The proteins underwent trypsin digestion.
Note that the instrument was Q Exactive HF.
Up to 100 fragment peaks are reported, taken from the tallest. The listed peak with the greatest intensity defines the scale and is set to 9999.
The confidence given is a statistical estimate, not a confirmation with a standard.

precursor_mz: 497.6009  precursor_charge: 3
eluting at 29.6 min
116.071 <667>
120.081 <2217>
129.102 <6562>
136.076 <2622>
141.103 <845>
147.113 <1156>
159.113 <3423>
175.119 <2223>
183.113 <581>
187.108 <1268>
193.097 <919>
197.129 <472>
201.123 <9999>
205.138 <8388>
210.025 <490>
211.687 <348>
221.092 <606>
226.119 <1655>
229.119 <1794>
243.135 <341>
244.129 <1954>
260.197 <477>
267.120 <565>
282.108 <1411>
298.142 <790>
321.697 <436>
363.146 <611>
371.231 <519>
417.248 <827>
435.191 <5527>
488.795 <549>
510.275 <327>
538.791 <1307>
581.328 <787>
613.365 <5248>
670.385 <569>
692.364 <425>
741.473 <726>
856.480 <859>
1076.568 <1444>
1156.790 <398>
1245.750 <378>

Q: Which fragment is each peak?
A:
175.119  y1 +R
417.248  y3 +LE
613.365  y5 +PV
741.473  y6 +K
371.231  y6++
856.480  y7 +D
510.275  y8++ +Y
1076.568  y9 +G
538.791  y9++
229.119  b2 +DL
298.142  b3-H2O
201.123  a2
226.119  int SVG-H2O
244.129  int SVG
136.076  immonium Y

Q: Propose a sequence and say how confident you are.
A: DLSVGYDKPVLER
ID confidence: secure, 99%

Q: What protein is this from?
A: ABC transporter (ATP-binding protein) (PF0895, Q8U2E3), residues 7 to 19.

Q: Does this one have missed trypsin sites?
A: No, none.

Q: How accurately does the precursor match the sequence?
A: The m/z should be 497.5998 in theory, so the error is +2.2 ppm.

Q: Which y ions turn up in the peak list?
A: y1, y3, y5, y6, y7, y8 and y9.